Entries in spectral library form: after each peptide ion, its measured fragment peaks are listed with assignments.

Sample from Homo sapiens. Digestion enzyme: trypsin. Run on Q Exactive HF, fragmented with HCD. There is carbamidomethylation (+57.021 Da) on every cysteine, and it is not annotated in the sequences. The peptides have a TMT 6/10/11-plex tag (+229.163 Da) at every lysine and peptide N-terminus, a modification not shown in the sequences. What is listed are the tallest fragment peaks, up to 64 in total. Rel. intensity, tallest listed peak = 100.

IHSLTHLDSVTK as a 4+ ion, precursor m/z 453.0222
```
{110.072, 100} "immonium H"
{120.081, 13}
{159.113, 3}
{173.129, 3}
{173.150, 3}
{175.119, 5}
{185.127, 5}
{211.119, 5} "internal-TH-CO"
{223.155, 4} "internal-HL-CO"
{226.663, 11}
{230.170, 36} "cleaved tag"
{230.177, 15}
{239.114, 5} "internal-TH"
{240.660, 7} "b2++"
{248.181, 6}
{251.150, 5} "internal-HL"
{284.176, 6} "b3++"
{291.515, 3}
{297.519, 4}
{315.259, 9} "a1"
{317.715, 3}
{322.249, 4}
{343.253, 16} "b1"
{348.167, 3}
{352.198, 3} "internal-LTH"
{356.226, 3}
{358.235, 6}
{366.177, 3} "internal-HLD"
{376.276, 41} "y1"
{376.884, 4}
{382.237, 6} "b5-H2O++"
{382.887, 3} "b8+++"
{384.296, 13}
{416.277, 6}
{418.250, 5}
{435.333, 14}
{436.769, 6}
{445.774, 7}
{450.766, 5} "b6-H2O++"
{459.771, 6} "b6++"
{467.225, 3} "internal-THLD"
{471.319, 7}
{477.290, 5}
{477.324, 45} "y2"
{480.313, 10} "b2"
{481.349, 3}
{487.272, 7}
{497.380, 4}
{505.282, 19}
{523.344, 5}
{567.346, 11} "b3"
{573.828, 4} "b8++"
{576.392, 3} "y3"
{590.372, 3}
{610.377, 7}
{618.367, 4}
{652.434, 3} "a4"
{662.419, 5} "b4-H2O"
{680.429, 11} "b4"
{737.450, 4}
{747.443, 5}
{763.466, 16} "b5-H2O"
{778.452, 3} "y5"
{781.477, 14} "b5"
```
Reliability: very high, 99%

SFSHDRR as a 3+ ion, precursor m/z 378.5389
```
{110.072, 100} "immonium H"
{112.087, 21} "immonium R-NH3"
{113.071, 5}
{115.087, 10}
{116.071, 8}
{120.081, 52} "immonium F"
{136.590, 10}
{157.108, 10} "y1-H2O"
{158.093, 11} "y1-NH3"
{158.613, 7}
{166.114, 34} "y2++"
{175.119, 67} "y1"
{176.160, 3}
{179.093, 4}
{207.088, 5} "internal-SH-H2O"
{207.113, 11}
{209.270, 5}
{212.139, 4}
{225.098, 8} "internal-SH"
{230.170, 30} "cleaved tag"
{236.151, 8}
{248.181, 5}
{253.093, 8} "internal-HD"
{254.161, 5}
{255.109, 6}
{262.140, 4}
{271.188, 10}
{272.172, 6}
{283.643, 7} "y4-NH3++"
{289.198, 4}
{289.207, 10} "a1"
{299.191, 4}
{300.705, 21}
{307.202, 4}
{313.209, 4} "y2-H2O"
{314.194, 24} "y2-NH3"
{317.202, 44} "b1"
{327.159, 4} "y5-NH3++"
{330.687, 5}
{331.220, 8} "y2"
{335.672, 4} "y5++"
{340.125, 5} "internal-SHD"
{348.740, 16}
{349.232, 5}
{351.178, 4}
{357.745, 10}
{360.237, 13}
{370.243, 14}
{386.215, 8}
{402.198, 5} "b5++"
{429.221, 17} "y3-NH3"
{436.276, 19} "a2"
{464.271, 33} "b2"
{468.313, 6}
{489.254, 4}
{521.292, 4}
{523.308, 17} "a3"
{533.292, 11} "b3-H2O"
{551.303, 28} "b3"
{566.280, 8} "y4-NH3"
{610.307, 5}
{653.311, 9} "y5-NH3"
{660.366, 4}
{803.388, 4} "b5"
```
Reliability: very high, 98%